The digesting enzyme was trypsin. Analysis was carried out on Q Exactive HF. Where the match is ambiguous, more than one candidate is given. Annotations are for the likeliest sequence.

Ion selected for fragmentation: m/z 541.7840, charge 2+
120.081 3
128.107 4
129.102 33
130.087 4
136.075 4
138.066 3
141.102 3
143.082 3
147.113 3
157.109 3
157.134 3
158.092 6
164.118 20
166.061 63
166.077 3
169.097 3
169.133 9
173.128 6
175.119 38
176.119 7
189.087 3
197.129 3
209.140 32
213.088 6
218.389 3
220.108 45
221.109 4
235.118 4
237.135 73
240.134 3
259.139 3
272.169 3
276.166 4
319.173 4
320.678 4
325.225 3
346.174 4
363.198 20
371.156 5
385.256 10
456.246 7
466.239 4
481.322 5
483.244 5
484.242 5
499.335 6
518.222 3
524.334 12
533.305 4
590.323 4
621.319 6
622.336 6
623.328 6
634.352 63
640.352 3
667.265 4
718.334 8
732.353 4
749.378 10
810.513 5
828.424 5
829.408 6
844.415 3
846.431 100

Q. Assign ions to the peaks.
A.
175.119  y1 +R
276.166  y2 +T
363.198  y3 +S
533.305  y5 +GI
634.352  y6 +T
749.378  y7 +D
846.431  y8 +P
237.135  b2 +VH
157.109  y1-H2O
158.092  y1-NH3
259.139  y2-NH3
346.174  y3-NH3
732.353  y7-NH3
828.424  y8-H2O
829.408  y8-NH3
483.244  y9-H2O(2+)
209.140  a2
189.087  int(ST)
213.088  int(PD)
235.118  int(HP)
371.156  int(PDTG)
484.242  int(PDTGI)

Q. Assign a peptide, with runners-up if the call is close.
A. {"VHPDTGISTR": "high"}

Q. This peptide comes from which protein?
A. Histone H2B (htb1, Q4WWC5, Aspergillus fumigatus), residues 62 to 71; it is shared, with other genes numbering 1.

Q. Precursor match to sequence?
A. The calculated m/z comes out at 541.7831, for an error of +1.7 ppm.